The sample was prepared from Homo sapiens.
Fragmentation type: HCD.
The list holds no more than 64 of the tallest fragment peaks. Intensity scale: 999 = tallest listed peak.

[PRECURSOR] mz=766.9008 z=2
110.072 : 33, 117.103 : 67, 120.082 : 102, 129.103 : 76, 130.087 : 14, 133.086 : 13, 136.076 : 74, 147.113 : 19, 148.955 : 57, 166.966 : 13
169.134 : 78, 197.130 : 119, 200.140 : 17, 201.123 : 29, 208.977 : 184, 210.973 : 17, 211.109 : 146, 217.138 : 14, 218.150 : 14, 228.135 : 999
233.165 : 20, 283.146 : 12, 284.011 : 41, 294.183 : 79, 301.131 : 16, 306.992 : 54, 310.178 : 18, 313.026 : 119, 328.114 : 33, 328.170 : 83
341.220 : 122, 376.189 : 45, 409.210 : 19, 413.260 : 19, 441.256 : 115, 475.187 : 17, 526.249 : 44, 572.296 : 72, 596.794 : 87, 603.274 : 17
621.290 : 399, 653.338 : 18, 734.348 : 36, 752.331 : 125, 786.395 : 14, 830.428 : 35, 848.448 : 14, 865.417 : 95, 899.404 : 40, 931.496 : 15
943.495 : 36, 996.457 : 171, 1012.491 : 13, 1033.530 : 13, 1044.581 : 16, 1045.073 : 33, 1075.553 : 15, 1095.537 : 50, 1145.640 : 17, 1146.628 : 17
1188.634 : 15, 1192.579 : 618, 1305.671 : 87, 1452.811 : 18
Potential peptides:
1) VQIPVMLMPDDFK [very strong]
PTMs: none | Formula: C70H113N15O19S2 | Theoretical neutral mass: 1531.7779 Da | Intensity explained: 74% | Bonds covered: 9 of 12 | Observed mass: 1531.787 Da | Stretches of unproven order: V1-Q2, P4-V5, P9-D10
Peak identities:
| m/z | ion |
|---|---|
| 120.082 | imm F |
| 129.103 | y1-H2O |
| 130.087 | y1-NH3 |
| 147.113 | y1 |
| 169.134 | int. PV-CO |
| 197.130 | int. PV |
| 200.140 | a2 |
| 211.109 | b2-NH3 |
| 228.135 | b2 |
| 294.183 | y2 |
| 328.114 | int. PDD |
| 328.170 | int. PVM |
| 341.220 | b3 |
| 409.210 | y3 |
| 441.256 | int. IPVM |
| 475.187 | int. PDDF |
| 572.296 | int. PVMLM |
| 596.794 | y10++ |
| 603.274 | y5-H2O |
| 621.290 | y5 |
| 653.338 | y11++ |
| 752.331 | y6 |
| 865.417 | y7 |
| 996.457 | y8 |
| 1192.579 | y10 |
| 1305.671 | y11 |